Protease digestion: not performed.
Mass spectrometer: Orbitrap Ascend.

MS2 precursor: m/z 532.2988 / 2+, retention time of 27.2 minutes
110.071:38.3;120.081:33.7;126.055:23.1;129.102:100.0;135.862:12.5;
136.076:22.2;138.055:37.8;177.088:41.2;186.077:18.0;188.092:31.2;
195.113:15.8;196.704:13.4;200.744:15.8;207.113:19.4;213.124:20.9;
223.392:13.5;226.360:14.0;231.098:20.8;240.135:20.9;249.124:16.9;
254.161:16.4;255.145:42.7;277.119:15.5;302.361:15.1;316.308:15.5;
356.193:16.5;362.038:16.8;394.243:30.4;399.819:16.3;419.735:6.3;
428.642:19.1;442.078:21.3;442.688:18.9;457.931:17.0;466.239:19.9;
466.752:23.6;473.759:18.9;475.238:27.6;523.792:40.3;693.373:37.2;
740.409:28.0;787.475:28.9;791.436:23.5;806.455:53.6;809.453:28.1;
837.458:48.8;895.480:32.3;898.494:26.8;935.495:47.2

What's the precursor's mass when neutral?
1062.583 Da; that is (m/z − 1.00728) times 2.

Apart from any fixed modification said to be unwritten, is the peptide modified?
Negative.

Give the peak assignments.
imm. H 110.071; b2-H2O 240.135; y2 255.145; b8(2+) 473.759; y4-H2O 475.238; y6 693.373; b7-H2O 791.436; y7 806.455; b7 809.453; y8 935.495

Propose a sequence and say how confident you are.
KEISITHHV
How sure: firm, 99%
Next best: none